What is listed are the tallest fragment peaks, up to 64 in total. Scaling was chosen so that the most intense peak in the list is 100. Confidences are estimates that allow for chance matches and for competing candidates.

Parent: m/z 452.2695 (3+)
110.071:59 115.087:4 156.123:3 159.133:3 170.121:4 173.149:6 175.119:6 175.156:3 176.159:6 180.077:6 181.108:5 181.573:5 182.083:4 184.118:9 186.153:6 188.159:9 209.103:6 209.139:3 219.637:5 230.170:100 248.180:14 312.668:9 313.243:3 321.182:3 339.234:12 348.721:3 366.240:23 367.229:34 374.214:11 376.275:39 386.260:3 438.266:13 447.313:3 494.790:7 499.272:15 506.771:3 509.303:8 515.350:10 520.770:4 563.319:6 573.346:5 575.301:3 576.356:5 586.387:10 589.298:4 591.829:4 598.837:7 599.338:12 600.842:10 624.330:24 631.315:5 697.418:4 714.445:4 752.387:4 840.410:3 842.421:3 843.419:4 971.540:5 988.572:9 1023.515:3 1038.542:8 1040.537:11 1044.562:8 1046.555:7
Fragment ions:
mz,ion
376.28,y1
366.24,y4 2+
988.57,y7
494.79,y7 2+
367.23,b1
184.12,b1 2+
438.27,b2
219.64,b2 2+
509.30,b3
624.33,b4
312.67,b4 2+
752.39,b5
515.35,y2-NH3
586.39,y3-NH3
714.45,y4-NH3
971.54,y7-NH3
339.23,a1
110.07,imm(H)
230.17,whole tag
Interpretation: [TMT6plex]-HAADQARK[TMT6plex] - confident
Modifications: a TMT 6/10/11-plex tag on the N-terminus and a TMT 6/10/11-plex tag on K8 | Chemical formula: C52[13C]8H101N17[15N]2O16 | Calculated monoisotopic mass: 1353.7883 Da | Error: -1.2 ppm | Share of listed intensity explained: 60% | Cleavages seen: 6 of 7 | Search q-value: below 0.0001

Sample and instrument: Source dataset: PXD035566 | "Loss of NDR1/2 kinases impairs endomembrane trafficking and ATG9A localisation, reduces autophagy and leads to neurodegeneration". Organism(s): Mus musculus. Experimental condition: strain: C57BL/6J background; material: hippocampus; time: postnatal day 20; extract: total proteome (phospho-enrichment flow-through), high-pH reversed-phase fraction; tmt mix: 5 control and 5 Ndr1/2 double knockout hippocampi; fraction: high-pH fraction 4. Protein digestion was performed with trypsin. Recorded with HCD fragmentation (instrument: Orbitrap Eclipse).